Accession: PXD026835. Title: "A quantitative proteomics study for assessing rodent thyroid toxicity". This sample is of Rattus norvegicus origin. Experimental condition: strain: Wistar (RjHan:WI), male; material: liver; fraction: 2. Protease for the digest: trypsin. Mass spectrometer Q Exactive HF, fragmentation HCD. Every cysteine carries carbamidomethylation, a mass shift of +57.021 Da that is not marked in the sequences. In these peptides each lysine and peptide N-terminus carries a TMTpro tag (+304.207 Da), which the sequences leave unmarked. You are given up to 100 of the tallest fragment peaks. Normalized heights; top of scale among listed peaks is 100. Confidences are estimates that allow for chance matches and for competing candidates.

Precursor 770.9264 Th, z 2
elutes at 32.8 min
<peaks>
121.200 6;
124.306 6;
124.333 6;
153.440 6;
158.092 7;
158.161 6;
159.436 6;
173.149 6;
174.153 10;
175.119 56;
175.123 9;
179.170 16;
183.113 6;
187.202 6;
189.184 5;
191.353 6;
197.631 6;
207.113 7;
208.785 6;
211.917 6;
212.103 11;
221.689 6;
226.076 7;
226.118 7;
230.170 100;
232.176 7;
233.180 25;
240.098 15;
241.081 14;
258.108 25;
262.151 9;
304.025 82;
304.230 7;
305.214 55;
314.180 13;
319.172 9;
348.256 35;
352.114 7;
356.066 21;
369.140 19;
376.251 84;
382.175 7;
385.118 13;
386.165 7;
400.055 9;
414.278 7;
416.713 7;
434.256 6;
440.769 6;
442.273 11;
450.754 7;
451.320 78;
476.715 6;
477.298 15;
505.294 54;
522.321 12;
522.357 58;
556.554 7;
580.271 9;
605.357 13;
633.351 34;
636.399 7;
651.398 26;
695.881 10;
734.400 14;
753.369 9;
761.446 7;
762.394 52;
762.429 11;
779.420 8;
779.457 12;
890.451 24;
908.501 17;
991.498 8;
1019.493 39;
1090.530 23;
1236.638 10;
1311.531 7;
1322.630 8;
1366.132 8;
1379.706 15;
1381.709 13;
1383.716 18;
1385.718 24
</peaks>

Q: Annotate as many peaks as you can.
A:
376.25	b1+
451.32	y1+
522.36	y2+
305.21	intact tag
505.29	b2+
762.39	b4+
1019.49	b6+
348.26	a1+
633.35	b3+
651.40	y3+
890.45	b5+
1090.53	b7+
908.50	y5+
477.30	a2+
734.40	a4+
605.36	a3+
779.46	y4+
762.43	y4-NH3+
991.50	a6+
386.17	internal-QEQ
761.45	y4-H2O+

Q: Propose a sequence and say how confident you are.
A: AEQEQEAK, firm, 99%